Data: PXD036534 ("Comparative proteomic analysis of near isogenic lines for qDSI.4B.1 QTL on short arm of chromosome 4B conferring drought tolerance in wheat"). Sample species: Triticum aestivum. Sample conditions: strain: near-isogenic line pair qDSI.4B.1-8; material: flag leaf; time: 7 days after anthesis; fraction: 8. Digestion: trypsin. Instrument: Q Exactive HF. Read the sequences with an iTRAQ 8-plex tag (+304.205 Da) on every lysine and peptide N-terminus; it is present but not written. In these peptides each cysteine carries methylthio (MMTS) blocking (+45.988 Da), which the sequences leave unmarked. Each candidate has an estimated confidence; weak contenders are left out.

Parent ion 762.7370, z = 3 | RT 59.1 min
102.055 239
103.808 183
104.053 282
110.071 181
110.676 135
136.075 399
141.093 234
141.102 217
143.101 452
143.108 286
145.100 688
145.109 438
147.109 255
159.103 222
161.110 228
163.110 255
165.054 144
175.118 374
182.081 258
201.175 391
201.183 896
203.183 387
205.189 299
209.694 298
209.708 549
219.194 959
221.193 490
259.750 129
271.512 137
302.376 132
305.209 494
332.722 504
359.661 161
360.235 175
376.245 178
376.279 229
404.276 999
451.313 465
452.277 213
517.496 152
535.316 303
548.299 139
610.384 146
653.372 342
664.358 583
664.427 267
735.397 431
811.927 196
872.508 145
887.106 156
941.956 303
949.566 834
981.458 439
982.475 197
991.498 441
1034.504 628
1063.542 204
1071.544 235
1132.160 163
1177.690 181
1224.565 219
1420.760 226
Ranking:
  VMEAMDENLGLDKGR (0.99)
Mods: only the fixed ones; Molecular formula: C82[13C]14H164N26[15N]2O31S2; Calculated monoisotopic mass: 2285.1969 Da; Observed mass: 2285.189 Da
Identified fragments:
175.118 → y1 +R
664.427 → y3 +KG
332.722 → y3²⁺
949.566 → y6 +GLD
653.372 → y9²⁺ +ENL
1420.760 → y10 +D
811.927 → y12²⁺ +AM
941.956 → y14²⁺ +ME
404.276 → b1 +V
535.316 → b2 +M
664.358 → b3 +E
735.397 → b4 +A
981.458 → b6 +MD
1224.565 → b8 +EN
376.279 → a1
102.055 → immonium E
104.053 → immonium M
305.209 → intact tag